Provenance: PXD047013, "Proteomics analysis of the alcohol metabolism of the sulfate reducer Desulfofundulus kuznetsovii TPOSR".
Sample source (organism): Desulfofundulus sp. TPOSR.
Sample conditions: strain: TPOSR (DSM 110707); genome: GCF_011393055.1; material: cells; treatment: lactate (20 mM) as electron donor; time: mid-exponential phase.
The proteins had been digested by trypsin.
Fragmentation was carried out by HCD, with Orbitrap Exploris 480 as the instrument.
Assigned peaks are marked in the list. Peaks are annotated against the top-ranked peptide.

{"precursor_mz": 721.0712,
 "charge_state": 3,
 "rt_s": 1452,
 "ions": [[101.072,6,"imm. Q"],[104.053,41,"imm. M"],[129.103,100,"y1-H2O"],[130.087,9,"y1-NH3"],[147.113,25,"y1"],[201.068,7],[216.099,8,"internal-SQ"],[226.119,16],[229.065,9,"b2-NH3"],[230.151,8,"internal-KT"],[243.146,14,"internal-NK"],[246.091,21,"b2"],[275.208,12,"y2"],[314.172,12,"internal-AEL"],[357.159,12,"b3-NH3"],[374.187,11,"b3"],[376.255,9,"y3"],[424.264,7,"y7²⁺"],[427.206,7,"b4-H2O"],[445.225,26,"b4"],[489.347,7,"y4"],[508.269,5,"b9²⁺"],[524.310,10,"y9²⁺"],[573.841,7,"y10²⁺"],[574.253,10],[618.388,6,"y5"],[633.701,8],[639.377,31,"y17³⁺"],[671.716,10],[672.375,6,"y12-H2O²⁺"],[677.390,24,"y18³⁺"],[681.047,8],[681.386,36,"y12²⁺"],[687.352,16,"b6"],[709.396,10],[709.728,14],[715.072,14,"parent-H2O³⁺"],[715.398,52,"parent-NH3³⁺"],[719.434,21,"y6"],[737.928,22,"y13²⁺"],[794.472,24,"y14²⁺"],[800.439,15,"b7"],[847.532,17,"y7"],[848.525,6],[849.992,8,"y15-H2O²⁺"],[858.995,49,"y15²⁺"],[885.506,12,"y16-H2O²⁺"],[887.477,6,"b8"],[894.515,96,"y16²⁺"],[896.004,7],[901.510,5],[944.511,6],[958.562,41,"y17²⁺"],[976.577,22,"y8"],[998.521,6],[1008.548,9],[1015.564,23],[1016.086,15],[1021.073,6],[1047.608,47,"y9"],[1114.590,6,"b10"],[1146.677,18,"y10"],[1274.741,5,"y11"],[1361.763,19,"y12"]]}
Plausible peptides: {"MNKAELISQVAEKTELTKK": 0.99}
Molecular formula: C93H165N25O31S; Theoretical neutral mass: 2160.1824 Da; Intensity explained: 86%; Bond coverage: 18 of 18; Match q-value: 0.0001; Measured neutral mass: 2160.192 Da; Order not shown by the fragments: none